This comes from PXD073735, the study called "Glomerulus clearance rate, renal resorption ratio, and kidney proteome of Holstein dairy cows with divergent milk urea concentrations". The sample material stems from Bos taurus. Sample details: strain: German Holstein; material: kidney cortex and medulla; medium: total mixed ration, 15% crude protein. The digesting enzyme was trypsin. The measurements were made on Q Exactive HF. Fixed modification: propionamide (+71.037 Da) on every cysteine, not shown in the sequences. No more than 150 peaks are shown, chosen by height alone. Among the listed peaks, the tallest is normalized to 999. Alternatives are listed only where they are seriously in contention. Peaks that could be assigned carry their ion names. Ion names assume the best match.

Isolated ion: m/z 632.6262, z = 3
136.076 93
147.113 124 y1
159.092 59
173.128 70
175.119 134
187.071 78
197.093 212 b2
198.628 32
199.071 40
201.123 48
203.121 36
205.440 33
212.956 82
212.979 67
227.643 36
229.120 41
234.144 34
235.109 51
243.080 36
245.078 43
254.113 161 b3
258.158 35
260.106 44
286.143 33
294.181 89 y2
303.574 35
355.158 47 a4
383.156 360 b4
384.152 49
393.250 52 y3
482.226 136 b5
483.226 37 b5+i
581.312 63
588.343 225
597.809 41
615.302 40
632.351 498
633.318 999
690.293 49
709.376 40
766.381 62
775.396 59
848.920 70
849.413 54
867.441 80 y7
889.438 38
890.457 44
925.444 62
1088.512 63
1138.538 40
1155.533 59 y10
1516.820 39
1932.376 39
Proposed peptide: VN[Ammonia-loss]GEVMQSSNTNQMVFK (prob. 0.75); alternatively another sequence or form (prob. 0.25)